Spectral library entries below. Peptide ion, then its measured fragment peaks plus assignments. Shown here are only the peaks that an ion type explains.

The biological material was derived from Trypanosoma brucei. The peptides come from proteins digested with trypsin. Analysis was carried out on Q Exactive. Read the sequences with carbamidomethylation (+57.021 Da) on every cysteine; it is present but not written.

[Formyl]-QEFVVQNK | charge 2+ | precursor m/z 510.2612
72.08 ; intensité 72 = Imm-V
84.05 ; intensité 54 = Imm-E-H2O
84.08 ; intensité 49 = Imm-K-NH3
87.06 ; intensité 26 = Imm-N
101.07 ; intensité 22 = Imm-Q
102.06 ; intensité 65 = Imm-E
120.08 ; intensité 100 = Imm-F
129.07 ; intensité 21 = a1
129.10 ; intensité 71 = y1-H2O
130.09 ; intensité 19 = y1-NH3
147.11 ; intensité 23 = y1
157.06 ; intensité 46 = b1
243.14 ; intensité 14 = y2-H2O
261.16 ; intensité 33 = y2
268.09 ; intensité 12 = b2-H2O
269.08 ; intensité 11 = b2-NH3
286.10 ; intensité 45 = b2
371.20 ; intensité 14 = y3-H2O
372.19 ; intensité 20 = y3-NH3
389.21 ; intensité 12 = y3
488.28 ; intensité 22 = y4
587.34 ; intensité 11 = y5
Conf.: fairly high